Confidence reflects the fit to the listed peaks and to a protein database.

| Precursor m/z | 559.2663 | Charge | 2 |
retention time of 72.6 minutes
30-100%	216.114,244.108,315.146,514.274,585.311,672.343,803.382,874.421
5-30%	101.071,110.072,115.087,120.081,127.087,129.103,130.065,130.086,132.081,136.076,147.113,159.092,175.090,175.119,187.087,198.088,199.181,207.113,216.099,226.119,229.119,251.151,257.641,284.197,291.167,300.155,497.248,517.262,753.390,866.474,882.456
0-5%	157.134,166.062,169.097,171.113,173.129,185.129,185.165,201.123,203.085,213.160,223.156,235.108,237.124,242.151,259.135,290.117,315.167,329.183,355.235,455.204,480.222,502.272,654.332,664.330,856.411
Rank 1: GWAMSAPGNAR
Match probability: 99%
Formula: C47H72N16O14S; Mass error: +4.1 ppm; Intensity explained: 63%; From protein: Scavenger receptor cysteine-rich domain-containing protein DMBT1 (DMBT1, Q9UGM3); Organism: Homo sapiens; Observed mass: 1116.518 Da
Assignments:
y1 +R: 175.119
y5: 514.274
y5(2+): 257.641
y6 +A: 585.311
y7 +S: 672.343
y8 +M: 803.382
y9 +A: 874.421
b2 +GW: 244.108
b3 +A: 315.146
y5-NH3: 497.248
y7-H2O: 654.332
y9-H2O: 856.411
a2: 216.114
int AP: 169.097
int AM-CO: 175.090
int AM: 203.085
int APG: 226.119
int AMS: 290.117
immonium W: 159.092

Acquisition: The sample originates from Homo sapiens. Sample details: material: stimulated saliva; extract: LysC and trypsin digest; method: nano-LC C18 reversed phase, Q Exactive HF, top12 DDA HCD. Precursor fragmentation: HCD.